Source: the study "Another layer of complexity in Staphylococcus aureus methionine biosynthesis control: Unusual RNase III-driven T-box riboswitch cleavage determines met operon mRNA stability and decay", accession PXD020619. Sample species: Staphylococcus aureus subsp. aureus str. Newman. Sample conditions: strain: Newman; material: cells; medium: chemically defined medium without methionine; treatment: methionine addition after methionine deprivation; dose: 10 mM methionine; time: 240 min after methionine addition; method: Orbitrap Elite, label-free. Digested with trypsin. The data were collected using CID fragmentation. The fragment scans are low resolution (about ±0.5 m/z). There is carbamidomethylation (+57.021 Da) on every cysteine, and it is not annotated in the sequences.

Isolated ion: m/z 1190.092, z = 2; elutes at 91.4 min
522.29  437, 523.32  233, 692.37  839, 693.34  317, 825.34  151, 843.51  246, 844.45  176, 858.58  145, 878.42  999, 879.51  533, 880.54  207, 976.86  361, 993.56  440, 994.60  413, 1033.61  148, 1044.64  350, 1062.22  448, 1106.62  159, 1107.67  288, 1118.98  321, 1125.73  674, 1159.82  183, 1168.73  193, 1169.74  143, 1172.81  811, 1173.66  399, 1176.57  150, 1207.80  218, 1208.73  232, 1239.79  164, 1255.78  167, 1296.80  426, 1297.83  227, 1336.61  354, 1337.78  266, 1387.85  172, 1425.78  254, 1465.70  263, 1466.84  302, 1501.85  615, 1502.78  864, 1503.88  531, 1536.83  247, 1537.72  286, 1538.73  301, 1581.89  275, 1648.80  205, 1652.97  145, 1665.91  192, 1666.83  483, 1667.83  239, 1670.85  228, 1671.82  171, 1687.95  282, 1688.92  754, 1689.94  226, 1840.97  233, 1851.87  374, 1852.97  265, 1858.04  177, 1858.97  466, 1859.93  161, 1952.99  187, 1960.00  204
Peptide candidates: {"GSIGLTGKEAEETLDSVGITCNK": "confident, 99%"}
Modifications: only the fixed ones
Formula: C98H167N27O39S
Calculated mass: 2378.1635 Da
Backbone bonds with an ion: 11 of 22
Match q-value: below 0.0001
Source protein: Serine hydroxymethyltransferase (glyA, A6QIV7)
Measured neutral mass: 2378.169 Da
Order taken from the database: G1-L5, T6-K8, S16-V17, G18-I19, T20-K23
Peak labels:
* 522.29 = y4
* 692.37 = y6
* 878.42 = y8
* 993.56 = y9
* 1106.62 = y10
* 1207.80 = y11
* 1336.61 = y12
* 1465.70 = y13
* 1536.83 = y14
* 1665.91 = y15
* 976.86 = y18++
* 843.51 = b9
* 1172.81 = b12
* 1501.85 = b15
* 1687.95 = b17
* 1858.04 = b19
* 1648.80 = y15-NH3
* 825.34 = b9-H2O
* 1255.78 = b13-H2O
* 1670.85 = b17-NH3
* 1840.97 = b19-NH3
* 693.34 = y6 isotope
* 879.51 = y8 isotope
* 1173.66 = b12 isotope
* 1337.78 = y12 isotope
* 1537.72 = y14 isotope
* 1671.82 = b17-NH3 isotope